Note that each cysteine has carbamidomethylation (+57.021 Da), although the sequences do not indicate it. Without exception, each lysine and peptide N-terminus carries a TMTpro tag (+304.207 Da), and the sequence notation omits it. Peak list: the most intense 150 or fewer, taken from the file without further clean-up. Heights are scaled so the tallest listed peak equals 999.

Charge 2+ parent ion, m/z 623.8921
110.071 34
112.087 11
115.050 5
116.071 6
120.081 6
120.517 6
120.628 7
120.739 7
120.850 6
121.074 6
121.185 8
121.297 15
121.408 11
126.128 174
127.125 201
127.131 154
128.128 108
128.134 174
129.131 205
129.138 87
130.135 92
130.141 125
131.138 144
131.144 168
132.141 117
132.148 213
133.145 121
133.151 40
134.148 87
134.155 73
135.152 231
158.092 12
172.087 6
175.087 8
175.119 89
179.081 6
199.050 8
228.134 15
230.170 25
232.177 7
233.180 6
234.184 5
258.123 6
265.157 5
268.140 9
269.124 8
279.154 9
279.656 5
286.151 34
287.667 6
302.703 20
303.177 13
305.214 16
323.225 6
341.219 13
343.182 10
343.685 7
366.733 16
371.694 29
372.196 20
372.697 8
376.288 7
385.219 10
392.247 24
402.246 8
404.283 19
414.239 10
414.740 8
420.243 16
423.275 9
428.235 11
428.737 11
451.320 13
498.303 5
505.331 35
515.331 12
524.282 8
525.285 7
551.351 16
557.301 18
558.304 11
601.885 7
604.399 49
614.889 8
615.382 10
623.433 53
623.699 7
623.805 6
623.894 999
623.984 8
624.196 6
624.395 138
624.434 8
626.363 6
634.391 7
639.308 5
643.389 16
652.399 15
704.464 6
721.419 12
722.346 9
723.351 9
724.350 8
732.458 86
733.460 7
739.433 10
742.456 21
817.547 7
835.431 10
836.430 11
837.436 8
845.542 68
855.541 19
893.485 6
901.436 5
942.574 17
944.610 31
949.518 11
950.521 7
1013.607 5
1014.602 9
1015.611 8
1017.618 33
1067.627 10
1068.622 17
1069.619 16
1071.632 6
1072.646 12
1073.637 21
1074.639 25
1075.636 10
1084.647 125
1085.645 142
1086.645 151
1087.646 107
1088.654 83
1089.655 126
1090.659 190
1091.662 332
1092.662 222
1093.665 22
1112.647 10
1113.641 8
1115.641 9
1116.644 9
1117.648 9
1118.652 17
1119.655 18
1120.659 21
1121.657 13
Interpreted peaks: 175.12 y1 +R, 303.18 y2 +Q, 402.25 y3 +V, 515.33 y4 +L, 643.39 y5 +Q, 742.46 y6 +V, 855.54 y7 +I, 392.25 b1 +S, 505.33 b2 +I, 604.40 b3 +V, 732.46 b4 +Q, 845.54 b5 +L, 944.61 b6 +V, 158.09 y1-NH3, 286.15 y2-NH3, 385.22 y3-NH3, 498.30 y4-NH3, 626.36 y5-NH3, 704.46 a4, 817.55 a5, 614.89 p-H2O++, 615.38 p-NH3++, 623.89 p++, 341.22 int IVQ, 112.09 imm. R-NH3, 305.21 cleaved tag, 126.13 tag reporter, 127.13 tag reporter, 127.13 tag reporter, 128.13 tag reporter, 128.13 tag reporter, 129.13 tag reporter, 129.14 tag reporter, 130.14 tag reporter, 130.14 tag reporter, 131.14 tag reporter, 131.14 tag reporter, 132.14 tag reporter, 132.15 tag reporter, 133.15 tag reporter, 133.15 tag reporter, 134.15 tag reporter, 134.16 tag reporter, 135.15 tag reporter, 624.40 p++ isotope, 733.46 b4 isotope
Interpretation: SIVQLVQR
Posterior probability: 0.99
Runners-up: -
Mods: only the fixed ones | Molecular formula: C49[13C]7H100N14[15N]2O15 | Monoisotopic mass: 1245.7730 Da | Explained intensity: 63% | Observed mass: 1245.770 Da | Peptide ends: one end was not made by the enzyme

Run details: The sample analysed here came from Mus musculus. Proteolysis was carried out with trypsin. Fragmentation was done with HCD.